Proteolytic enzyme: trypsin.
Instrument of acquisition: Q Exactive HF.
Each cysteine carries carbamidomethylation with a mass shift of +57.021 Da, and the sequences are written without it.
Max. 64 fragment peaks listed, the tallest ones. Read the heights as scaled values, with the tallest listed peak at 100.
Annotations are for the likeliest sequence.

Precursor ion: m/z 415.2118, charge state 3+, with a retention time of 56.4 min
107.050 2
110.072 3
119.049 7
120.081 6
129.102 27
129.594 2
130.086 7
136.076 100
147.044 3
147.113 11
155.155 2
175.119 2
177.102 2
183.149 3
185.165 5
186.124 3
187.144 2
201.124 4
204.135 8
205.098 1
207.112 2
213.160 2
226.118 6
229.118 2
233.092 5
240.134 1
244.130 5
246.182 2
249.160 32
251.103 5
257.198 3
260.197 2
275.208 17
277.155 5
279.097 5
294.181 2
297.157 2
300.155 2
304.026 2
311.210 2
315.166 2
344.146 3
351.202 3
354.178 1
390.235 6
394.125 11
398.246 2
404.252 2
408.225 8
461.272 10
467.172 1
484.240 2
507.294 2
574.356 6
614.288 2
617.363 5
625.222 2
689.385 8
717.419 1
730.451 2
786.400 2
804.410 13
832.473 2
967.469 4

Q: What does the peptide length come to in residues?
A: Peptide length = 10 residues.

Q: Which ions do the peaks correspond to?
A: 129.102 y1-H2O | 129.594 y2-NH3^2 | 130.086 y1-NH3 | 136.076 Imm-Y | 147.113 y1 | 201.124 int(DL-CO) | 229.118 int(DL) | 244.130 int(DK) | 249.160 a2 | 251.103 int(YD-CO) | 257.198 y2-H2O | 275.208 y2 | 277.155 b2 | 279.097 int(YD) | 300.155 int(DLA) | 315.166 int(ADK) | 344.146 int(DDL) | 390.235 y3 | 394.125 int(YDD) | 461.272 y4 | 484.240 y8^2 | 574.356 y5 | 689.385 y6 | 786.400 y7-H2O | 804.410 y7 | 967.469 y8

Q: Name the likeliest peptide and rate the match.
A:
1. YIYDDLADKK - 99%

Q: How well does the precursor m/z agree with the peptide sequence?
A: Calculated m/z 415.2117 implies an error of +0.3 ppm.